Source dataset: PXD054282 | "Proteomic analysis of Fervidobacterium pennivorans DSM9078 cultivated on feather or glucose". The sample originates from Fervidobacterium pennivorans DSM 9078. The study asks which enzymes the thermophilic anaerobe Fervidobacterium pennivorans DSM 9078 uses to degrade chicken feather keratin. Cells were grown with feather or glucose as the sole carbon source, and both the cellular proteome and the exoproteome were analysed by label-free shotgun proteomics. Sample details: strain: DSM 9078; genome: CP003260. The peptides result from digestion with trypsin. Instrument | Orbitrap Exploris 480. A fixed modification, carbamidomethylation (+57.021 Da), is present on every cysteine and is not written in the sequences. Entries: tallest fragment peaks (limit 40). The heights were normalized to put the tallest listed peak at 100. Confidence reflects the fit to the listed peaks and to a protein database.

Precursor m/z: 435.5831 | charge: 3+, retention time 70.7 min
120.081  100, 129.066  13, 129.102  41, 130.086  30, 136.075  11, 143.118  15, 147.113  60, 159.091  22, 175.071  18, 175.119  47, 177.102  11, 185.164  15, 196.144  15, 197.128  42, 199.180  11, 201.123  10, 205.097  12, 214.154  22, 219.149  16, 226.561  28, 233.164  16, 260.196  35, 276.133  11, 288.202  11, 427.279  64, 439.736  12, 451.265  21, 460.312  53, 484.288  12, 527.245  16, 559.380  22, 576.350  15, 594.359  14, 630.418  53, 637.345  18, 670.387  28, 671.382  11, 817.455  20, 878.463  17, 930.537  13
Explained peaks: imm. F = 120.081 | b2 = 129.066 | y1-H2O = 129.102 | y1-NH3 = 130.086 | y1 = 147.113 | y2 = 260.196 | b3 = 276.133 | y4 = 484.288 | y6 = 670.387 | y7 = 817.455 | y8 = 930.537
Sequence: AGFVLFSVSHIK, probability 0.99
Mods: none | Molecular formula: C63H97N15O15 | Error: -1.1 ppm | Backbone bonds with an ion: 8 of 11 | Protein match: Glycosyl hydrolase-like 10 domain-containing protein (Ferpe_1019, H9UC85) | Residues: 627-638 | Protein's organism: Fervidobacterium pennivorans | Precursor neutral mass: 1303.727 Da | Residues the ladder does not order: A1-G2, S7-V8, S9-H10